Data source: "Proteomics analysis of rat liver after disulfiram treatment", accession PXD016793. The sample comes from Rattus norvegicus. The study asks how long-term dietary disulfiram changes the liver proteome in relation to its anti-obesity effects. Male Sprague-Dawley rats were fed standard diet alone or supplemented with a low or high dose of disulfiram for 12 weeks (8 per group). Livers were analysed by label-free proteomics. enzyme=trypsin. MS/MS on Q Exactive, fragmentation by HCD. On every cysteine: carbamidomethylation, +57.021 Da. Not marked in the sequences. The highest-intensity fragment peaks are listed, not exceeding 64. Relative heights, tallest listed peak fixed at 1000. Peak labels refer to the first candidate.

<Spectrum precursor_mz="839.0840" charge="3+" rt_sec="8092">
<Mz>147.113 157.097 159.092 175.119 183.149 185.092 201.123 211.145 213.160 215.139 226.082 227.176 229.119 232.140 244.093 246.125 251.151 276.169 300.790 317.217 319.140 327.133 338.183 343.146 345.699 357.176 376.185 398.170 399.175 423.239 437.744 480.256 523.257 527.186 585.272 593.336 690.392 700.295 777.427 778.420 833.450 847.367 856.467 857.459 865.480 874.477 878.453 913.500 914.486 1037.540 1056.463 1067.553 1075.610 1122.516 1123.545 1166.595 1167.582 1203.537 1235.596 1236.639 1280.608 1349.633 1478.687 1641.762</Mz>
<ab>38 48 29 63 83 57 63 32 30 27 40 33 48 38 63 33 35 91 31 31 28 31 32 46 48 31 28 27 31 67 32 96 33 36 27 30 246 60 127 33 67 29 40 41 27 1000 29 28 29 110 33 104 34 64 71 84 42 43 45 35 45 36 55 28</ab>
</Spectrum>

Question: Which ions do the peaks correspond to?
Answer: 175.119 y1 +R; 480.256 y4 +GFT; 593.336 y5 +I; 690.392 y6 +P; 345.699 y6(2+); 777.427 y7 +S; 874.477 y8 +P; 437.744 y8(2+); 1037.540 y9 +Y; 1166.595 y10 +E; 1280.608 y11 +N; 276.169 b2 +FK; 423.239 b3 +F; 878.453 b7; 1122.516 b9 +ED; 1235.596 b10 +I; 1349.633 b11 +N; 1478.687 b12 +E; 1641.762 b13 +Y; 856.467 y8-18; 857.459 y8-17; 157.097 PS-28 internal; 183.149 PI-28 internal; 185.092 PS internal; 201.123 DI-28 internal; 211.145 PI internal; 226.082 NE-18 internal; 229.119 DI internal; 244.093 NE internal; 357.176 NLE internal; 585.272 PMNLE internal; 700.295 PMNLED internal

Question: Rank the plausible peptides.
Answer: FKFPMNLEDINEYPSPIGFTR (confident)

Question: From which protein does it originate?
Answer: Cytochrome P450 2A2 (Cyp2a2, P15149), residues 460 to 480.

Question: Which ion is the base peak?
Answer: The ion at m/z 874.477 is y8, corresponding to the last 8 residues (PSPIGFTR), charge 1+.

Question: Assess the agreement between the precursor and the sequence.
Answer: The calculated m/z comes out at 839.0824, for an error of +1.9 ppm.